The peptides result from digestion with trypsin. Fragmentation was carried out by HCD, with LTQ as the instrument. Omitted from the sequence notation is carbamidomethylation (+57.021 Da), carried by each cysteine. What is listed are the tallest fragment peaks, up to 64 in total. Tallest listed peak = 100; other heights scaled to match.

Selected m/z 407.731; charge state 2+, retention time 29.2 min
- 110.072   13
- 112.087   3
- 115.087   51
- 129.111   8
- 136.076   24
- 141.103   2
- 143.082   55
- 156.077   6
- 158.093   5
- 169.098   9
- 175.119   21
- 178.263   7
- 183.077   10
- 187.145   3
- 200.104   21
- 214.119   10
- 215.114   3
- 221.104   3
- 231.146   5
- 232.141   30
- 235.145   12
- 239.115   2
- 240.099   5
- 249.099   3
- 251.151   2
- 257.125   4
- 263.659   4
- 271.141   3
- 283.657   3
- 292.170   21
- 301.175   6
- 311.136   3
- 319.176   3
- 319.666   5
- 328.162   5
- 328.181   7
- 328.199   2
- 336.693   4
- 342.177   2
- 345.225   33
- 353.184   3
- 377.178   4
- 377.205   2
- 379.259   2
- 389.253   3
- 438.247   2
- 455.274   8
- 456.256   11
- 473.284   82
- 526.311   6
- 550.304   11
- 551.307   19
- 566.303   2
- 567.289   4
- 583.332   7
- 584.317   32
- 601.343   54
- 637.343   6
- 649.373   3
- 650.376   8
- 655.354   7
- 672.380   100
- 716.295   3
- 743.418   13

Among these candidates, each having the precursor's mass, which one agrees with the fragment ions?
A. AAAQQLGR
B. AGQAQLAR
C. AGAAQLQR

Best fit: A
Count the b and y ions that match: 12 for A, 4 for B and 4 for C.

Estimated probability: 99%
Labelled peaks: Imm-R-NH3 = 112.087, a2 = 115.087, b2 = 143.082, y1-NH3 = 158.093, y1 = 175.119, int(AQ) = 200.104, b3 = 214.119, y2-NH3 = 215.114, y2 = 232.141, int(QQ) = 257.125, int(AAQ) = 271.141, y5++ = 301.175, int(AQQ) = 328.162, y6-NH3++ = 328.181, y3-NH3 = 328.199, y6++ = 336.693, b4 = 342.177, y3 = 345.225, y4-H2O = 455.274, y4-NH3 = 456.256, y4 = 473.284, y5-NH3 = 584.317, y5 = 601.343, y6-NH3 = 655.354, y6 = 672.380, y7 = 743.418